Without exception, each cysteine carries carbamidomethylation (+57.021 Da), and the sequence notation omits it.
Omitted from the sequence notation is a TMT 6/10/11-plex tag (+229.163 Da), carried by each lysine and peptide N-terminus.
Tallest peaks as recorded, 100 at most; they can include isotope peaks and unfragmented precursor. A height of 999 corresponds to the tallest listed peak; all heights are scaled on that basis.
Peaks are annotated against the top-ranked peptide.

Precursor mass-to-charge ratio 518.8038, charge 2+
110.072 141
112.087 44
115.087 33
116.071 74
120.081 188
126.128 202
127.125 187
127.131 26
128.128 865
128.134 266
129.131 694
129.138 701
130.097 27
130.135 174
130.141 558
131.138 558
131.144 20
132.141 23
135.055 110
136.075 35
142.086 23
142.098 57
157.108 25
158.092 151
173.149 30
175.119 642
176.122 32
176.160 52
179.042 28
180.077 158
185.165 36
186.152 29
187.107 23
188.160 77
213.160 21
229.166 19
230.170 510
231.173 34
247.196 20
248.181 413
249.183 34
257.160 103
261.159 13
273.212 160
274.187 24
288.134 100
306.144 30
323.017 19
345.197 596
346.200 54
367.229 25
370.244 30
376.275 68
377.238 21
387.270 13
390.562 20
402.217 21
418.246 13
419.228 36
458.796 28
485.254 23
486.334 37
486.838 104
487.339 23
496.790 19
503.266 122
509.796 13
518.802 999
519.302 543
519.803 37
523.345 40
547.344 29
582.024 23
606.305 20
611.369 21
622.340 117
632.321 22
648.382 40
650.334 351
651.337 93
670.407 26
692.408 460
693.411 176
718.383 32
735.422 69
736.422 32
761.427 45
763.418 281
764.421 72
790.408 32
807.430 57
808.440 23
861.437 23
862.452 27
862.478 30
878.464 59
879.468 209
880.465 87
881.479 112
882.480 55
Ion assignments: 175.119 -> y1 +R; 274.187 -> y2 +V; 387.270 -> y3 +L; 692.408 -> y6 +GTF; 345.197 -> b1 +D; 402.217 -> b2 +G; 503.266 -> b3 +T; 650.334 -> b4 +F; 763.418 -> b5 +L; 862.478 -> b6 +V; 157.108 -> y1-H2O; 158.092 -> y1-NH3; 257.160 -> y2-NH3; 370.244 -> y3-NH3; 485.254 -> b3-H2O; 632.321 -> b4-H2O; 622.340 -> a4; 735.422 -> a5; 509.796 -> parent-H2O²⁺; 518.802 -> parent²⁺; 185.165 -> internal LV-CO; 213.160 -> internal LV; 261.159 -> internal FL; 288.134 -> internal GTF-H2O; 306.144 -> internal GTF; 419.228 -> internal GTFL; 112.087 -> immonium R-NH3; 120.081 -> immonium F; 230.170 -> intact tag; 126.128 -> reporter; 127.125 -> reporter; 127.131 -> reporter; 128.128 -> reporter; 128.134 -> reporter; 129.131 -> reporter; 129.138 -> reporter; 130.135 -> reporter; 130.141 -> reporter; 131.138 -> reporter; 131.144 -> reporter; 132.141 -> reporter M+1; 176.122 -> y1 M+1; 231.173 -> intact tag M+1; 346.200 -> b1 M+1; 519.302 -> parent²⁺ M+1; 519.803 -> parent²⁺ M+2; 651.337 -> b4 M+1; 693.411 -> y6 M+1; 736.422 -> a5 M+1; 764.421 -> b5 M+1
Assignment: DGTFLVR
ID confidence: very strong, 99%
Modifications: only the fixed ones
Chemical formula: C44[13C]4H78N11[15N]O13
Calculated mass: 1035.5916 Da
Error: +1.4 ppm
Share of listed intensity explained: 78%
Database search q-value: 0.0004
Observed mass: 1035.593 Da
Order taken from the database: none

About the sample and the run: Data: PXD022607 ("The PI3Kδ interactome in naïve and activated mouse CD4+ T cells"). Sample source (organism): Mus musculus. Sample details: material: CD4+ T cell blasts; extract: streptavidin affinity purification; mixed: p110δ-AviTag vs control pull-down, unstimulated vs TCR-stimulated. Protease: trypsin. Instrument = Q Exactive Plus; fragmentation = HCD.